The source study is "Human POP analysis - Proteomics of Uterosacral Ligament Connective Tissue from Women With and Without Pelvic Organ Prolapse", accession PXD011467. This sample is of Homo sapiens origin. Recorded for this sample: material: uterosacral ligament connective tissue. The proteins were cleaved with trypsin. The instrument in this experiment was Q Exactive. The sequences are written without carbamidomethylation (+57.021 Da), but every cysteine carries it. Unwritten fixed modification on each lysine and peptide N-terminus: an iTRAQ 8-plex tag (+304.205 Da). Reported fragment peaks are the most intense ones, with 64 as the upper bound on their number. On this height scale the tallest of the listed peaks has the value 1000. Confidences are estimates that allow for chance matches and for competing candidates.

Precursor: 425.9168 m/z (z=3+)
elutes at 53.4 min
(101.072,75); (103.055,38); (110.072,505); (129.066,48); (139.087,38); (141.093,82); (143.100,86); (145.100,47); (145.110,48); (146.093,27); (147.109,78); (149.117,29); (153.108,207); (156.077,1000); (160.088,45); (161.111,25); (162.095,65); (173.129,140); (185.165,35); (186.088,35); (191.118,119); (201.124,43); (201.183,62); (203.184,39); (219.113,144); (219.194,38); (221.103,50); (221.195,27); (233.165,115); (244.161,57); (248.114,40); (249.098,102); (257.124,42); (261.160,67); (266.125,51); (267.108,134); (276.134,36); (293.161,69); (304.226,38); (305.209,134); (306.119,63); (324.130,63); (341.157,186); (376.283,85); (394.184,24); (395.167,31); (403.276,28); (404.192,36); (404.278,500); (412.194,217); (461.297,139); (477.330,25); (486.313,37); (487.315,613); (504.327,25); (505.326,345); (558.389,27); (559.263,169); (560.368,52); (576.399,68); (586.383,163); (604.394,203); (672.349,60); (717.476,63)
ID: VTVLFAGQH
Reliability: very strong, 99%
Runners-up: none
Mass error: -0.3 ppm
Intensity explained: 74%
Neutral mass: 1274.729 Da
Termini: one end was not made by the enzyme
Peak assignments: 101.072 imm. Q, 110.072 imm. H, 129.066 internal AG, 156.077 y1, 173.129 internal TV-CO, 186.088 internal GQ, 191.118 internal FA-CO, 201.124 internal TV, 219.113 internal FA, 233.165 internal LF-CO, 257.124 internal AGQ, 261.160 internal LF, 266.125 y2-H2O, 267.108 y2-NH3, 276.134 internal FAG, 324.130 y3-NH3, 341.157 y3, 376.283 a1, 394.184 y4-H2O, 395.167 y4-NH3, 404.192 internal FAGQ, 404.278 b1, 412.194 y4, 477.330 a2, 487.315 b2-H2O, 505.326 b2, 559.263 y5, 576.399 a3, 586.383 b3-H2O, 604.394 b3, 672.349 y6, 717.476 b4